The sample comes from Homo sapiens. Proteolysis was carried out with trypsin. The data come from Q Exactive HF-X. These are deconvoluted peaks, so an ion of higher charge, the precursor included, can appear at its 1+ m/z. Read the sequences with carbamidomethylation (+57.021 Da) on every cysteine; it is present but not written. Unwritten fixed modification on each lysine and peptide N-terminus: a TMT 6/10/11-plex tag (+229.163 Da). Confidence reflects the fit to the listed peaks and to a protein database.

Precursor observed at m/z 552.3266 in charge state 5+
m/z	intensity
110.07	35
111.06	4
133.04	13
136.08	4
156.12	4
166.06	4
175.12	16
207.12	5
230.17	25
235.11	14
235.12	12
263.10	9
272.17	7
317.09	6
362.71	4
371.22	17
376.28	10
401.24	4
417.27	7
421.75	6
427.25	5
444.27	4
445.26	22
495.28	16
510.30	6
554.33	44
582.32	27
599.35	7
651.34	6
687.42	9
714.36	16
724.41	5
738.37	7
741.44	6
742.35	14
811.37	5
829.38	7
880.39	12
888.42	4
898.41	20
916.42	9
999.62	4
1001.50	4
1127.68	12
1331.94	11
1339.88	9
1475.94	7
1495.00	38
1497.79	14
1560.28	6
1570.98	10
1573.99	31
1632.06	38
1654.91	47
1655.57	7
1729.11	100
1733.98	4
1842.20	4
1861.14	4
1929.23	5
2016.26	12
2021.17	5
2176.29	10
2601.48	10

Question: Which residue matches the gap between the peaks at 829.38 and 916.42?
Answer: The distance between the peaks is 87.04, which fits the residue mass of serine (S), 87.03.

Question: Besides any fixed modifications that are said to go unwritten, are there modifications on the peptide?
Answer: No, there is none to report.

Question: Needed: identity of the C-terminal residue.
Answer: Lysine, symbol K.

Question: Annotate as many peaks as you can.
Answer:
376.28  y1
1331.94  y5
1495.00  y6
1632.06  y7
1729.11  y8
1842.20  y9
1929.23  y10
2016.26  y11
2176.29  y12
445.26  b2
582.32  b3
742.35  b4
829.38  b5
916.42  b6
427.25  b2-H2O
811.37  b5-H2O
898.41  b6-H2O
417.27  a2
554.33  a3
714.36  a4
888.42  a6
207.12  internal PH-CO
235.12  internal PH
110.07  imm H
133.04  imm C(cam)
136.08  imm Y
230.17  intact tag

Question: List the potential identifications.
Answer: NTHCSSLPHYQKLKK (0.99)

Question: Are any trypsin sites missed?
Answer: 2 altogether: after K12 and K14.

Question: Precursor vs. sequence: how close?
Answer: We calculate m/z 552.3259, so the error is +1.3 ppm.

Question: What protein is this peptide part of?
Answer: Matrin-3 (MATR3, P43243), residues 818 to 832.